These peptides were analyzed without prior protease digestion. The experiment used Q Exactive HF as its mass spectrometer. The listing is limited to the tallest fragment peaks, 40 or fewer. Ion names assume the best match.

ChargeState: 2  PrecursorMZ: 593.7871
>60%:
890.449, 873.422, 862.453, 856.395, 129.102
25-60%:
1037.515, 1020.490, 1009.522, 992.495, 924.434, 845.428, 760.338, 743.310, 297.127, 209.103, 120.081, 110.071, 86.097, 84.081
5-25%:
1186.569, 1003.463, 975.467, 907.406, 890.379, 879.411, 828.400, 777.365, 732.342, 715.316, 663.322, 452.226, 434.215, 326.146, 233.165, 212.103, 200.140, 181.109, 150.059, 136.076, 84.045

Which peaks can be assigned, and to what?
84.081 imm K-NH3, 86.097 imm L/I, 110.071 imm H, 120.081 imm F, 150.059 y1, 181.109 a2, 200.140 int AK, 209.103 b2, 212.103 int PN, 297.127 y2, 326.146 int PNN, 434.215 b4-H2O, 452.226 b4, 663.322 b6, 760.338 b7-NH3, 777.365 b7, 862.453 a8, 873.422 b8-NH3, 890.449 b8, 1009.522 a9, 1020.490 b9-NH3, 1037.515 b9, 1186.569 prec

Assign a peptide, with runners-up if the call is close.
{"HAKDPNNLFM": "99%"}

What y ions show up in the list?
y1 and y2.

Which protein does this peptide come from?
26S proteasome non-ATPase regulatory subunit 2 (PSMD2, Q13200, Homo sapiens), residues 752 to 761.

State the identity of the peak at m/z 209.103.
That's b2 at m/z 209.103, in other words the first 2 residues (HA), charge 1+.